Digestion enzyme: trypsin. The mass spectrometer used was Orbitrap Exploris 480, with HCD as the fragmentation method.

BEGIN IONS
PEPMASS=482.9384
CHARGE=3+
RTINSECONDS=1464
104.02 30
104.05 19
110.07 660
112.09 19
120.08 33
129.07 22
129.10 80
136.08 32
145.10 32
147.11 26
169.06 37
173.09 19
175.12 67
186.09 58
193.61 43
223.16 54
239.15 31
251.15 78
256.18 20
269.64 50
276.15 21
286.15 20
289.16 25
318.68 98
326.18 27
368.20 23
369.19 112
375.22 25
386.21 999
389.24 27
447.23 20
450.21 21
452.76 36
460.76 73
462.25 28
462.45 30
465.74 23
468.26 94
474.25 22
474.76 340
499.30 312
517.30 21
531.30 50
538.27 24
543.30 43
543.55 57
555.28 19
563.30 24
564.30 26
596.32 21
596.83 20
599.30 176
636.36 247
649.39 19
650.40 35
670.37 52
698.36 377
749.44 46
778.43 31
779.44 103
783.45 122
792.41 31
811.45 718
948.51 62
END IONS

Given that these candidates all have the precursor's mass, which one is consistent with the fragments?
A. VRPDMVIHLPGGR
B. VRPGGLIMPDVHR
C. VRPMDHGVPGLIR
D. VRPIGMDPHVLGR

Which one? A, VRPDMVIHLPGGR.

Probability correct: 0.99
Matched peaks:
386.21 y4
811.45 b7
110.07 H immonium
698.36 b6
474.76 b8^2
499.30 y5
636.36 y6
599.30 b5
783.45 a7
369.19 y4-17
318.68 y6^2
468.26 b4
251.15 internal IH
175.12 y1
948.51 b8
223.16 internal IH-28
670.37 a6
531.30 b9^2
749.44 y7
193.61 y4^2
120.08 b2-17^2
239.15 b2-17
375.22 y7^2
289.16 y3
368.20 y4-18
596.32 y11^2
256.18 b2
104.05 M immonium
112.09 R-17 immonium